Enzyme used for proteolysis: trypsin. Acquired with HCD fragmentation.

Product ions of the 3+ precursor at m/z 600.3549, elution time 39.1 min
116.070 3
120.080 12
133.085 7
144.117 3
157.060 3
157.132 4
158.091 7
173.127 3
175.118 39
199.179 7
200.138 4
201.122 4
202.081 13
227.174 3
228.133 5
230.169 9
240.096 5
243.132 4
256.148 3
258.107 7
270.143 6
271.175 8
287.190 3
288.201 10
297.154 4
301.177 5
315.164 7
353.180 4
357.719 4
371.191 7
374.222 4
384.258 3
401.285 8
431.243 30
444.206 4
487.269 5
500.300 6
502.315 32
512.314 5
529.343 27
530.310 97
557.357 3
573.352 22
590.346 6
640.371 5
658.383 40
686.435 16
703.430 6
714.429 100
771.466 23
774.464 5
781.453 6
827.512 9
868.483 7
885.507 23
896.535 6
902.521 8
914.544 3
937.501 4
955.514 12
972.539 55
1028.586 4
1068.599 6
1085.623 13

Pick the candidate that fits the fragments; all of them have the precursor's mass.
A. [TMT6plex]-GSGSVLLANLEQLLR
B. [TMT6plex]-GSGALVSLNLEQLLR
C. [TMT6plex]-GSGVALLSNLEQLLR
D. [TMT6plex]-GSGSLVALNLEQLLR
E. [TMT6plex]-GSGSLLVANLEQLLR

C = [TMT6plex]-GSGVALLSNLEQLLR.

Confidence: firm, 99%
Ions assigned: 175.118 -> y1+, 288.201 -> y2+, 401.285 -> y3+, 529.343 -> y4+, 658.383 -> y5+, 771.466 -> y6+, 885.507 -> y7+, 972.539 -> y8+, 1085.623 -> y9+, 287.190 -> b1+, 374.222 -> b2+, 431.243 -> b3+, 530.310 -> b4+, 714.429 -> b6+, 827.512 -> b7+, 914.544 -> b8+, 1028.586 -> b9+, 158.091 -> y1-NH3+, 271.175 -> y2-NH3+, 384.258 -> y3-NH3+, 512.314 -> y4-NH3+, 640.371 -> y5-H2O+, 868.483 -> y7-NH3+, 955.514 -> y8-NH3+, 1068.599 -> y9-NH3+, 896.535 -> b8-H2O+, 502.315 -> a4+, 686.435 -> a6+, 173.127 -> internal-LS-CO, 199.179 -> internal-LL-CO, 200.138 -> internal-NL-CO, 201.122 -> internal-LS, 202.081 -> internal-SN, 227.174 -> internal-LL, 228.133 -> internal-NL, 240.096 -> internal-EQ-H2O, 243.132 -> internal-LE, 258.107 -> internal-EQ, 297.154 -> internal-LSN-H2O, 315.164 -> internal-LSN, 353.180 -> internal-LEQ-H2O, 371.191 -> internal-LEQ, 444.206 -> internal-SNLE, 230.169 -> cleaved tag